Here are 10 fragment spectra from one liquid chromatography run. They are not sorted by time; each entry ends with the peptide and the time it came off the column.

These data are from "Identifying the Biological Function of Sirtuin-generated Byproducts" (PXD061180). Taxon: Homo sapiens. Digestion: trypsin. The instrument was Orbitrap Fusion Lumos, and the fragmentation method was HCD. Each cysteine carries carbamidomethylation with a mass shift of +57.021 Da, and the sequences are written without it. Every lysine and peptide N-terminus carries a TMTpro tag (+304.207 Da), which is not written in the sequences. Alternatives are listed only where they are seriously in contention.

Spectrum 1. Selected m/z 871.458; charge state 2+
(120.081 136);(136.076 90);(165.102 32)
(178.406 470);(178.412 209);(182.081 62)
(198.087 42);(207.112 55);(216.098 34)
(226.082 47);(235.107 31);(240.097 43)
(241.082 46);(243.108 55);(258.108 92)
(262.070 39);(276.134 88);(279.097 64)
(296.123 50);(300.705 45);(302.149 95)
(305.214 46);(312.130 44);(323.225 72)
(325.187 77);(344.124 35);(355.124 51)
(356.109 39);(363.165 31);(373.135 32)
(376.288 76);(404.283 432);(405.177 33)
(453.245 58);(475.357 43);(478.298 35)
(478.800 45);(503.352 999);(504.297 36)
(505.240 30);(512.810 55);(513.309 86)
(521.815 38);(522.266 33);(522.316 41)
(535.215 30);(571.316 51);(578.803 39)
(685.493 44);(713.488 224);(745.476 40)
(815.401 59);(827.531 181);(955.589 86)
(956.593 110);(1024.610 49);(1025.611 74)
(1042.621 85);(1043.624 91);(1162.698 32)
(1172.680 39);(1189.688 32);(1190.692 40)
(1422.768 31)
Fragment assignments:
imm. F: 120.08
imm. Y: 136.08
y1: 182.08
int(QS-18): 198.09
int(SF-28): 207.11
int(QS): 216.10
int(SF): 235.11
int(QE-18): 240.10
int(NQ): 243.11
int(QE): 258.11
int(FQ): 276.13
y2-17: 279.10
y2: 296.12
whole tag: 305.21
int(PLN): 325.19
int(QSF): 363.17
a1: 376.29
b1: 404.28
int(FQE): 405.18
int(PLNQ): 453.25
a2: 475.36
b2: 503.35
y4-18: 535.22
a4: 685.49
b4: 713.49
b5: 827.53
b6: 955.59
b7-18: 1024.61
b7: 1042.62
b7 iso1: 1043.62
b8: 1189.69
b8 iso1: 1190.69
Candidates, best first:
* VVPLNQSFQENY	confident, 99%
RT: 60.8 min

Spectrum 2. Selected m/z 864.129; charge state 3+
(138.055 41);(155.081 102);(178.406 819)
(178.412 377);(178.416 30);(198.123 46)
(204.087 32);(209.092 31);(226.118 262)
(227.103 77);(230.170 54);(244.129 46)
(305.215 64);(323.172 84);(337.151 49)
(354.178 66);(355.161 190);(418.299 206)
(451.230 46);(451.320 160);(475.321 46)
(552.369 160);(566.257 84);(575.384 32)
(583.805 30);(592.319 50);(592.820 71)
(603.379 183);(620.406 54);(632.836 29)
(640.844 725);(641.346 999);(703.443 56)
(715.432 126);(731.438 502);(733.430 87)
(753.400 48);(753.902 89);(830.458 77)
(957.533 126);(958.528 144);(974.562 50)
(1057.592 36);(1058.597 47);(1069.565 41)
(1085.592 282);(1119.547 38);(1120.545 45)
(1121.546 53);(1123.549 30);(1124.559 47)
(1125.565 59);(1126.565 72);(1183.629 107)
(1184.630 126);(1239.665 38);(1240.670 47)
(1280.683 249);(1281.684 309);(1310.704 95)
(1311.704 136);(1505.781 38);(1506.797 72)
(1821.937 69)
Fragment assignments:
int(PG): 155.08
int(QP-28): 198.12
int(QP): 226.12
int(PQ(deam)): 227.10
whole tag: 305.22
int(PPQ): 323.17
int(QQP): 354.18
int(QPQ(deam)): 355.16
b1: 418.30
int(PPQQ): 451.23
y1: 451.32
b2: 475.32
y2: 552.37
int(PPQQD): 566.26
a3: 575.38
y7-17^2: 583.81
y7^2: 592.32
y7^2 iso1: 592.82
b3: 603.38
y8^2: 640.84
y8^2 iso1: 641.35
a4: 703.44
y3: 715.43
b4: 731.44
y11^2: 753.40
y4: 830.46
b6: 957.53
b6 iso1: 958.53
a7: 1057.59
a7 iso1: 1058.60
b7: 1085.59
y7: 1183.63
y7 iso1: 1184.63
b9: 1239.67
b9 iso1: 1240.67
y8: 1280.68
y8 iso1: 1281.68
b10: 1310.70
b10 iso1: 1311.70
y11: 1505.78
Candidates, best first:
* IGQQPQ(deam)QPGAPPQQDYTK	probable, 95%
RT: 21.9 min

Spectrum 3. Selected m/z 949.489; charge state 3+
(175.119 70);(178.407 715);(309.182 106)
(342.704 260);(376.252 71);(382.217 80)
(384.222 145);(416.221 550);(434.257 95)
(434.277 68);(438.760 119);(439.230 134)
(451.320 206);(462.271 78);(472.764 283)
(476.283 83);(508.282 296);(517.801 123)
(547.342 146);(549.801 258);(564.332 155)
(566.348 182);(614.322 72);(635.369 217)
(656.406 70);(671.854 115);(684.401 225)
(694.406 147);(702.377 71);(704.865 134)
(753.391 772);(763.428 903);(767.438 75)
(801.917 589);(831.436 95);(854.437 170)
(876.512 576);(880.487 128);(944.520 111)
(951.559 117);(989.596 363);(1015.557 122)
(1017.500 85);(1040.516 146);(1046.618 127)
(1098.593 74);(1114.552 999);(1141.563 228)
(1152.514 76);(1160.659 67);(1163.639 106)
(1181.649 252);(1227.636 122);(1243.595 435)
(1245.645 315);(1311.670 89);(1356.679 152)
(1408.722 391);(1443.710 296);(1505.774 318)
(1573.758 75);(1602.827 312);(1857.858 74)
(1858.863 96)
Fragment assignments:
y1: 175.12
b1: 376.25
y3: 439.23
b3: 564.33
b4: 635.37
y6: 753.39
b5: 763.43
y7: 854.44
b6: 876.51
b7: 989.60
y8: 1017.50
b8: 1046.62
y9: 1114.55
b9: 1160.66
y10: 1243.60
y11: 1356.68
y12: 1443.71
y16: 1857.86
y16 iso1: 1858.86
Candidates, best first:
* ASTAQILGNNESIEPYTSNIYTR	confident, 99%
RT: 58.0 min

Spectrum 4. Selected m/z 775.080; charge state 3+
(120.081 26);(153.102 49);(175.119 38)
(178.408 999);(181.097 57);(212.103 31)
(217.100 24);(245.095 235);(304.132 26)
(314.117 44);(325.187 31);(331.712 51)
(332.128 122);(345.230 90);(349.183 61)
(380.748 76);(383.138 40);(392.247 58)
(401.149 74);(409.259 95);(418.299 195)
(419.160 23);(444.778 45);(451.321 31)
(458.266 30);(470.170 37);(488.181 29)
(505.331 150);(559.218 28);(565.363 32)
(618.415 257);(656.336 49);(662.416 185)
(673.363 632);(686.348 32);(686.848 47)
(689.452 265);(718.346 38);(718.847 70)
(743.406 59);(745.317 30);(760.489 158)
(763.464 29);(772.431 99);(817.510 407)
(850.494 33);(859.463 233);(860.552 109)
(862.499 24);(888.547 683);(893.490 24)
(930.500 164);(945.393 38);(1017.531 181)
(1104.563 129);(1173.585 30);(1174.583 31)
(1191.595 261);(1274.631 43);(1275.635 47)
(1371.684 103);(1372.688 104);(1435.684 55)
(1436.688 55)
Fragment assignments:
y1: 175.12
int(PN): 212.10
int(PM(ox)-28): 217.10
int(PM(ox)): 245.10
int(PM(ox)S-18): 314.12
int(PNL): 325.19
int(PM(ox)S): 332.13
y3: 349.18
b1: 392.25
int(PM(ox)SS): 419.16
b2: 505.33
b3: 618.42
y6-17: 656.34
y6: 673.36
y14-64^2: 686.35
y14-64^2 iso1: 686.85
b4: 689.45
y14^2: 718.35
b5: 760.49
y7: 772.43
b6: 817.51
y8: 859.46
a7: 860.55
b7: 888.55
y9: 930.50
y10: 1017.53
y11: 1104.56
y12-18: 1173.59
y12-18 iso1: 1174.58
y12: 1191.60
y13-64: 1274.63
y13-64 iso1: 1275.64
y14-64: 1371.68
y14-64 iso1: 1372.69
y14: 1435.68
y14 iso1: 1436.69
Candidates, best first:
* SLLAAGAPM(ox)SSSASVPNLSSR	probable, 90%
* SLLAAGAP(ox)MSSSASVPNLSSR	unlikely, 10%
These differ only in where the modification sits.
RT: 47.5 min

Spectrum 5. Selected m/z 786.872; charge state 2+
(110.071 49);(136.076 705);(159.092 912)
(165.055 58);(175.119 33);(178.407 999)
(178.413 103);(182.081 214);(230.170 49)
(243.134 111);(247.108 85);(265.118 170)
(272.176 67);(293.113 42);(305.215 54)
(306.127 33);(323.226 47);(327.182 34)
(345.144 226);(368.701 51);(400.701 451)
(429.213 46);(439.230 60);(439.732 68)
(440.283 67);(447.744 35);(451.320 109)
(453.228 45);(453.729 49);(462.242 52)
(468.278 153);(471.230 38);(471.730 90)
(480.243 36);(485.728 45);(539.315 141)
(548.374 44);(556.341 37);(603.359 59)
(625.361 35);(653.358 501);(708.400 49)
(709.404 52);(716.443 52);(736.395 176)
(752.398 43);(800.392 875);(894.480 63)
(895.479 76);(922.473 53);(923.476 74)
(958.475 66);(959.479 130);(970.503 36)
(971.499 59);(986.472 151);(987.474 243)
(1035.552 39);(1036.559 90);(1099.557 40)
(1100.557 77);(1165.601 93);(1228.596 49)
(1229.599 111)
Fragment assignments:
imm. Y: 136.08
imm. W: 159.09
y1: 182.08
int(LE): 243.13
int(EY-28): 265.12
int(EY): 293.11
whole tag: 305.22
y2: 345.14
int(WLE): 429.21
a1: 440.28
b1: 468.28
b2: 539.32
a3: 625.36
b3: 653.36
b4-64: 736.40
b4: 800.39
b5-64: 922.47
a5: 958.48
b5: 986.47
b6-64: 1035.55
b6: 1099.56
b7: 1228.60
Candidates, best first:
* YANM(ox)WLEYY	confident, 99%
RT: 71.4 min

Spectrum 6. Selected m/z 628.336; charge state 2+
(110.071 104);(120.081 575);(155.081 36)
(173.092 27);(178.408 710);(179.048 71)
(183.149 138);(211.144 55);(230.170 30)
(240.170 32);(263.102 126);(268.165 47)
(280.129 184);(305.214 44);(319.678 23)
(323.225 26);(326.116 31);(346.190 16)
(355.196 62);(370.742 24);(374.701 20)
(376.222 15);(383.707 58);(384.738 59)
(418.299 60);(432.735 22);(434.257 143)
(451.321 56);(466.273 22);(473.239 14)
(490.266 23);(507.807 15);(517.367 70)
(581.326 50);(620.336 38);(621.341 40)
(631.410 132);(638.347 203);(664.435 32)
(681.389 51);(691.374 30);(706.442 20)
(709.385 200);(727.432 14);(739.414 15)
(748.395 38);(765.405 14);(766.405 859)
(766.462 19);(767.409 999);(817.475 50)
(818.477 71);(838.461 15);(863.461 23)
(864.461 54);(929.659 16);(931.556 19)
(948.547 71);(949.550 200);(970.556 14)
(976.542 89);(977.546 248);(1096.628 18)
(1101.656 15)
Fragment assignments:
imm. F: 120.08
y2-17: 263.10
int(GPL): 268.17
y2: 280.13
whole tag: 305.21
b1: 434.26
y4-17: 473.24
y4: 490.27
b2: 581.33
b3-18: 620.34
b3: 638.35
a4: 681.39
b4-18: 691.37
b4: 709.39
b5-18: 748.40
b5: 766.41
b6: 863.46
a7: 948.55
b7: 976.54
Candidates, best first:
* EFGAGPLFN	confident, 99%
RT: 66.8 min

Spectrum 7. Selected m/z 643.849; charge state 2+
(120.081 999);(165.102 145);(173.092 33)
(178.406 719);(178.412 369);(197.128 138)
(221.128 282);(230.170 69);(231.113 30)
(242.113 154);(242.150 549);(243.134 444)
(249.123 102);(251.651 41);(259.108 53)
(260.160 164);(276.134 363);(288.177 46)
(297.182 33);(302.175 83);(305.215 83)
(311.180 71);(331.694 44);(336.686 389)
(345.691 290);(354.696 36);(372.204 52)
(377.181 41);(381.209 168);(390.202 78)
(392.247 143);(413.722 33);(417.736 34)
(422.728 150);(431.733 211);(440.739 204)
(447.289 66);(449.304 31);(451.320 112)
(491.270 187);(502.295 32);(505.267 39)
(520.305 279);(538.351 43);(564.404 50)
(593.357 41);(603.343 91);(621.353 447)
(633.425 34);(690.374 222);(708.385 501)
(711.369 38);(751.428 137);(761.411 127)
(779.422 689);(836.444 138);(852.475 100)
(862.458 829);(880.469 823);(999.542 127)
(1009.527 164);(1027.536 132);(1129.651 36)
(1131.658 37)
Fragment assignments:
imm. F: 120.08
int(AT): 173.09
int(TF-28): 221.13
int(TF-18): 231.11
y2-18: 242.15
y2-17: 243.13
int(TF): 249.12
y2: 260.16
int(FQ): 276.13
whole tag: 305.22
int(TFQ): 377.18
y3-17: 390.20
b1: 392.25
b2-18: 502.30
b2: 520.31
a3: 593.36
b3-18: 603.34
b3: 621.35
b4-18: 690.37
b4: 708.39
a5: 751.43
b5-18: 761.41
b5: 779.42
a6: 852.48
b6-18: 862.46
b6: 880.47
a7: 999.54
b7-18: 1009.53
b7: 1027.54
Candidates, best first:
* SQTSATFQL	confident, 99%
RT: 42.3 min

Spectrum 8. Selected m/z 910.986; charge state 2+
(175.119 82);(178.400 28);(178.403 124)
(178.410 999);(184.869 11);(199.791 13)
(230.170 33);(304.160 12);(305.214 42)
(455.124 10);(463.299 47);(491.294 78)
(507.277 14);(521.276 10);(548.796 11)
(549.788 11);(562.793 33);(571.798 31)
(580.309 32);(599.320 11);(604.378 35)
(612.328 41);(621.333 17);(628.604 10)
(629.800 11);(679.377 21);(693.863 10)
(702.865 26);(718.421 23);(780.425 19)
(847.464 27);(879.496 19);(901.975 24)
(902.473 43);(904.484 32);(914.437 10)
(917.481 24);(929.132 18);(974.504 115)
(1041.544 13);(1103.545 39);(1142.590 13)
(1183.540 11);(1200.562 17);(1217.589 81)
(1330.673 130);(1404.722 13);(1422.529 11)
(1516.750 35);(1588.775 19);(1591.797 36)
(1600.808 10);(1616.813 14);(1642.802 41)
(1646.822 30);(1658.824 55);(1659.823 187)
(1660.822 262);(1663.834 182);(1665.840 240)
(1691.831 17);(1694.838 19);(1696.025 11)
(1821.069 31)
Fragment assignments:
y1: 175.12
y2: 304.16
whole tag: 305.21
a1: 463.30
b1: 491.29
b6^2: 521.28
b7-18^2: 562.79
b7^2: 571.80
y4: 580.31
b2: 604.38
b8-18^2: 612.33
b8^2: 621.33
y5: 679.38
b9-18^2: 693.86
b9^2: 702.87
b3: 718.42
y6: 780.43
b4: 847.46
precursor-18^2: 901.98
precursor-17^2: 902.47
b5: 904.48
y7: 917.48
y8: 974.50
b6: 1041.54
y9: 1103.55
b7: 1142.59
y10-17: 1200.56
y10: 1217.59
y11: 1330.67
b9: 1404.72
Candidates, best first:
* WLNEGHTVYLER	confident, 99%
RT: 37.1 min

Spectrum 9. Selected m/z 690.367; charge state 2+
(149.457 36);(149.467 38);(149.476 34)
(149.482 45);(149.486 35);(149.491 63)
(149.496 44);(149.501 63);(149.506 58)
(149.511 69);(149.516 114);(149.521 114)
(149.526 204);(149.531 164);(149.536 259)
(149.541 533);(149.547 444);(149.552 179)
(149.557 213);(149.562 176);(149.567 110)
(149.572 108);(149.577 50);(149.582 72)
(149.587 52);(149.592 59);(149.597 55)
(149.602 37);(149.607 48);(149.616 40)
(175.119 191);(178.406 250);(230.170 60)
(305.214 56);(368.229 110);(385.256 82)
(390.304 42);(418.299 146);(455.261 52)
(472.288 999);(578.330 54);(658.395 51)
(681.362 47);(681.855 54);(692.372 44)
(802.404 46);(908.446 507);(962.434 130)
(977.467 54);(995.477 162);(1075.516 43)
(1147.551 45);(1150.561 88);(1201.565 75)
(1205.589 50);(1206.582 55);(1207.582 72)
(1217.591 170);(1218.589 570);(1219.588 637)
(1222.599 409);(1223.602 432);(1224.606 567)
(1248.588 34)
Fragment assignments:
y1: 175.12
whole tag: 305.21
y3-17: 368.23
y3: 385.26
a1: 390.30
b1: 418.30
y4-17: 455.26
y4: 472.29
b2: 578.33
precursor-18^2: 681.36
precursor-17^2: 681.86
b3: 692.37
y7: 802.40
b5: 908.45
y8: 962.43
b6-18: 977.47
b6: 995.48
Candidates, best first:
* LCNTDSPLR	confident, 99%
RT: 18.6 min

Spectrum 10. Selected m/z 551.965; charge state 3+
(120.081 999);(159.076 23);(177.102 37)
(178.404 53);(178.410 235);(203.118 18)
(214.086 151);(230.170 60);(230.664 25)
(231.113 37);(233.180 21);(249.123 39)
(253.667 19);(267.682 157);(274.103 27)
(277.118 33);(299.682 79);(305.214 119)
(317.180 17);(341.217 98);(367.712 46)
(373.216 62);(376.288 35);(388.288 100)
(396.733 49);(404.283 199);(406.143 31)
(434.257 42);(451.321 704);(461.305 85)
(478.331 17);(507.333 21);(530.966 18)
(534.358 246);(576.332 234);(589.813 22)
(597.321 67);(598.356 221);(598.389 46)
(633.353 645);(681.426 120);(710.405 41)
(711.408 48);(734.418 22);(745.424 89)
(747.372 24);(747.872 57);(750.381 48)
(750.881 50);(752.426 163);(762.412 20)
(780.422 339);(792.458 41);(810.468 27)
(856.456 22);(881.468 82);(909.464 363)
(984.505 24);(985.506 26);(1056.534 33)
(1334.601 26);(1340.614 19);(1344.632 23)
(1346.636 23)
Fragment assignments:
imm. F: 120.08
int(FE-28): 249.12
y2-64^2: 267.68
int(FE): 277.12
y2^2: 299.68
whole tag: 305.21
y3-64^2: 341.22
y3^2: 373.22
a1: 376.29
b1: 404.28
y1: 451.32
b2: 461.31
y2-64: 534.36
b3: 576.33
y2: 598.36
b4: 633.35
y3-64: 681.43
y3: 745.42
a5: 752.43
b5-18: 762.41
b5: 780.42
y4-64: 810.47
y4-18: 856.46
a6: 881.47
b6: 909.46
b7: 1056.53
Candidates, best first:
* VGDGFEFM(ox)K	confident, 99%
RT: 47.1 min